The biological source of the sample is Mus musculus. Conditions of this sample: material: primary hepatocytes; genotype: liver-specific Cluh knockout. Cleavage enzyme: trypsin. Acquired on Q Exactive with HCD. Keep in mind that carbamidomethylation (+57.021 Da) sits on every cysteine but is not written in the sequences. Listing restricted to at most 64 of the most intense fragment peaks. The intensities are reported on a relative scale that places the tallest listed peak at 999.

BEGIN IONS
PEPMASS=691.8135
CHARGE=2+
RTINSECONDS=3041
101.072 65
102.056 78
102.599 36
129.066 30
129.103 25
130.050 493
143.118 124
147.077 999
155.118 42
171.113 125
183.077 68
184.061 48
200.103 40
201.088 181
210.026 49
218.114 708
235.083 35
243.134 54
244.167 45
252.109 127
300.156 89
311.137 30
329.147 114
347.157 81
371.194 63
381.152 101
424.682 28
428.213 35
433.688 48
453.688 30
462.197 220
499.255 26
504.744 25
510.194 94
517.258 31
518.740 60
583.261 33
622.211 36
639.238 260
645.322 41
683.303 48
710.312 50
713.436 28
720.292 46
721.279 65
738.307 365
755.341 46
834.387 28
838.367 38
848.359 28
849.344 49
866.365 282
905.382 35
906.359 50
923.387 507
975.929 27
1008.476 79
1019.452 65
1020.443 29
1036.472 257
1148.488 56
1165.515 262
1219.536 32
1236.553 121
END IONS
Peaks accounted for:
147.077,y1
218.114,y2
347.157,y3
517.258,y5
645.322,y6
252.109,b2
381.152,b3
510.194,b4
639.238,b5
738.307,b6
866.365,b7
433.688,b7^2+
923.387,b8
462.197,b8^2+
1036.472,b9
518.740,b9^2+
1165.515,b10
583.261,b10^2+
1236.553,b11
129.066,y1-H2O
130.050,y1-NH3
200.103,y2-H2O
201.088,y2-NH3
329.147,y3-H2O
499.255,y5-H2O
235.083,b2-NH3
622.211,b5-NH3
720.292,b6-H2O
721.279,b6-NH3
848.359,b7-H2O
849.344,b7-NH3
424.682,b7-H2O^2+
905.382,b8-H2O
906.359,b8-NH3
453.688,b8-NH3^2+
1019.452,b9-NH3
1148.488,b10-NH3
1219.536,b11-NH3
710.312,a6
838.367,a7
1008.476,a9
683.303,prec-NH3^2+
143.118,int GL-CO
171.113,int GL
243.134,int LE
300.156,int GLE
371.194,int GLEA
428.213,int QGLE
101.072,Q immonium
102.056,E immonium
Possible peptides: {"NHEEEVQGLEAQ": "99%"}
Modifications: none
Chemical formula: C56H87N17O24
Error: +1.1 ppm
Measured neutral mass: 1381.612 Da
Residues whose order the peaks leave open: N1-H2